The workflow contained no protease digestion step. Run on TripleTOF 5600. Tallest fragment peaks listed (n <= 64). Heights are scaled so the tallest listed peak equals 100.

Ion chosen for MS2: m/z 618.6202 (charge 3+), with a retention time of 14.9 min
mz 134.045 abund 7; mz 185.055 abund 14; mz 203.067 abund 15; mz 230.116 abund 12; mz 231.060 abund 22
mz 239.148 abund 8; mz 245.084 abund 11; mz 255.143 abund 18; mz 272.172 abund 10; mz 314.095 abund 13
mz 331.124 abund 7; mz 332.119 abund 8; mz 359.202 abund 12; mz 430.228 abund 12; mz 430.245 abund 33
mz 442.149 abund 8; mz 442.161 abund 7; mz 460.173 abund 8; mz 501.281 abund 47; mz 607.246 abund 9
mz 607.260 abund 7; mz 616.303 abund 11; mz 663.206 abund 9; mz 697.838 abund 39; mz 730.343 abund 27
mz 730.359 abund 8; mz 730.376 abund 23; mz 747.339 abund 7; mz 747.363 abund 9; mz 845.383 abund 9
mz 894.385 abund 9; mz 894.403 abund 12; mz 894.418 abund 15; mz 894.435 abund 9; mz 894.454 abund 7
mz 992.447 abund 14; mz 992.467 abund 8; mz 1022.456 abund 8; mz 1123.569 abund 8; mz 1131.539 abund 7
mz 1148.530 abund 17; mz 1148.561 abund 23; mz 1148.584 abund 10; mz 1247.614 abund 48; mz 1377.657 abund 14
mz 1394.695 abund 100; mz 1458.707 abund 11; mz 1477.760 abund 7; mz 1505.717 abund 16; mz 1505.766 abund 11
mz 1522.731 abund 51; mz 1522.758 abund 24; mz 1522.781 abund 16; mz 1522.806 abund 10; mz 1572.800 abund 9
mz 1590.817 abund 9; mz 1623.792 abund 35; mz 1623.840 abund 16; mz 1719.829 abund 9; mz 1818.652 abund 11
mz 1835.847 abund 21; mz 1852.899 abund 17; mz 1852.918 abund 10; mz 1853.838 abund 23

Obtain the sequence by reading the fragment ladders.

The precursor at m/z 618.6202, charge 3+, has a neutral mass of 1852.839 Da.

y ladder from the C-terminus, baseline water + proton = 19.018:
y2 272.172: +253.154 = possibly P + R (order not shown)
y3 359.202: +87.030 = S
y4 430.245: +71.043 = A
y5 501.281: +71.036 = A
y6 616.303: +115.022 = D
y7 730.343: +114.040 = N
y8 845.383: +115.040 = D
y9 992.447: +147.064 = F
y10 1148.530: +156.083 = R
y11 1247.614: +99.084 = V
y12 1394.695: +147.081 = F
y14 1623.792: +229.097 = possibly Q + T (order not shown)
Remainder from the last y ion to MH+: 230.05 = a mass that would fit D + D

Beginning at a proton (1.007), read the b ions from the N-terminus:
b2 231.060: +230.053 = a mass that would fit D + D
b4 460.173: +229.113 = possibly Q + T (order not shown)
b5 607.246: +147.073 = F

These steps get as far as (230.053 Da)(229.113 Da)FVRFDNDAAS(253.154 Da), leaving the gaps open.

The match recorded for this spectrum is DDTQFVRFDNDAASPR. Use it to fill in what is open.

230.053 = DD (calculated 230.054)
229.113 = TQ (calculated 229.106)
253.154 = PR (calculated 253.154)
Whole peptide: calculated 1852.834 Da, measured 1852.839.

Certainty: firm, 99%
Interpreted peaks: 1394.695 is y12, 1522.731 is y13, 1247.614 is y11, 501.281 is y5, 697.838 is y12++, 1623.792 is y14, 430.245 is y4, 730.343 is y7, 1853.838 is p, 231.060 is b2, 255.143 is y2-NH3, 1148.530 is y10, 1505.717 is y13-NH3, 203.067 is a2, 1377.657 is y12-NH3, 992.447 is y9, 314.095 is b3-H2O, 359.202 is y3, 230.116 is internal-TQ, 616.303 is y6, 272.172 is y2, 607.246 is b5, 845.383 is y8, 460.173 is b4, 1131.539 is y10-NH3, 442.161 is b4-H2O